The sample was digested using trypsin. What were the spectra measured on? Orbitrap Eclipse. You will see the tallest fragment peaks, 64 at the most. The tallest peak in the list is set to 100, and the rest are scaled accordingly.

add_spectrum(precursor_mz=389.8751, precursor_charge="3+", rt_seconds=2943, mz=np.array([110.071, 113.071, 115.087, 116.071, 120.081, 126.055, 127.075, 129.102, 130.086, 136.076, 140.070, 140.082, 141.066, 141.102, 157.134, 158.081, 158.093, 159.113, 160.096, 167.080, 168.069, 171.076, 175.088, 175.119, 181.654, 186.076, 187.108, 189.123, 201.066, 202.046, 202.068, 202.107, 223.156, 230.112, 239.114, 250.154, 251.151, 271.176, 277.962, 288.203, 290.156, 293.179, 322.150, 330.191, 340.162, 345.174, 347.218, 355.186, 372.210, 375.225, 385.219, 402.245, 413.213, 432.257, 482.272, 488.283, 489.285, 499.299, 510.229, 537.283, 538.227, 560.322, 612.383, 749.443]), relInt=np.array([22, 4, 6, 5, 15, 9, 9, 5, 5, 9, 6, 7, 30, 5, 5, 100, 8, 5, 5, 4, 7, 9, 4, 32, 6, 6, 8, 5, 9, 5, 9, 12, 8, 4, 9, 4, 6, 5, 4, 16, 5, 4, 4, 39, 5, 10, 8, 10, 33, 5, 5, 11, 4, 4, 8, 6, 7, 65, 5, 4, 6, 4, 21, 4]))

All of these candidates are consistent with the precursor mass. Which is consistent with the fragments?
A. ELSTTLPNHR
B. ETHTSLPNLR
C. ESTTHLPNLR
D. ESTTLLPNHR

Option C: ESTTHLPNLR. Matches (b and y ions) = 1 for A, 6 for B, 8 for C and 3 for D.

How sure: 0.99
Ions assigned: 499.299 y4; 175.119 y1; 110.071 H immonium; 612.383 y5; 288.203 y2; 402.245 y3; 158.093 y1-NH3; 482.272 y4-NH3; 538.227 b5-H2O; 271.176 y2-NH3; 375.225 y6++; 385.219 y3-NH3; 340.162 internal-TTH; 749.443 y6; 250.154 y4++; 322.150 internal-TTH-H2O